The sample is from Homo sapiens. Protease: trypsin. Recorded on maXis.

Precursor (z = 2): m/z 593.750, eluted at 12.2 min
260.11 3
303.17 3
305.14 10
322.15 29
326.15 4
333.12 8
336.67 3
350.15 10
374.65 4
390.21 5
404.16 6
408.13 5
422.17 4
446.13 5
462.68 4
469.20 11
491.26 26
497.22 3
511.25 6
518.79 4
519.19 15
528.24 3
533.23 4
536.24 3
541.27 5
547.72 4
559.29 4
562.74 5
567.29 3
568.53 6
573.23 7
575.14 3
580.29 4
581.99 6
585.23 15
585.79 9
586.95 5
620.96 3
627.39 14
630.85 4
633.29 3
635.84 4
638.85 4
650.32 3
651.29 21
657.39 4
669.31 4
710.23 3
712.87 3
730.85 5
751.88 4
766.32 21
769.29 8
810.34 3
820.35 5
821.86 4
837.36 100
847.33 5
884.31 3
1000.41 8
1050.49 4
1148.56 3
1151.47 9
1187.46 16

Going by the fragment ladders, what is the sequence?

The precursor sits at m/z 593.750 with charge 2+, so the neutral mass is 1185.485 Da.

For the y series, read from the C-terminus and start from water plus a proton (19.018):
y 303.17: +284.15 = a gap (could be Q + R, in either order)
y 390.21: +87.04 = S
y 491.26: +101.05 = T
y 651.29: +160.03 = C(+57.02)
y 766.32: +115.03 = D
y 837.36: +71.04 = A
y 1000.41: +163.05 = Y
From: last y ion; to: whole peptide (MH+); difference: 186.08 = W

The b series goes from the N-terminus, and its starting value is a proton (1.007):
b2 350.15: +349.14 = a gap (could be W + Y, in either order)
b 884.31: +534.16 = a gap that this step does not resolve
Delta (MH+ - H2O - last b): 284.17 = a gap (could be Q + R, in either order)

Sequence with mass gaps: WYADC[Carbamidomethyl]TS<gap 284.15>.

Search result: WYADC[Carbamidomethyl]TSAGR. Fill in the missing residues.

284.15 Da is AGR, whose residues add up to 284.160.
Calculated mass 1185.487 Da; observed 1185.485 Da.

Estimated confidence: 99%
Annotation:
| m/z | ion |
|---|---|
| 303.17 | y3 |
| 390.21 | y4 |
| 491.26 | y5 |
| 651.29 | y6 |
| 326.15 | y6++ |
| 766.32 | y7 |
| 837.36 | y8 |
| 1000.41 | y9 |
| 350.15 | b2 |
| 884.31 | b7 |
| 633.29 | y6-H2O |
| 374.65 | y7-H2O++ |
| 322.15 | a2 |
| 585.23 | precursor-NH3++ |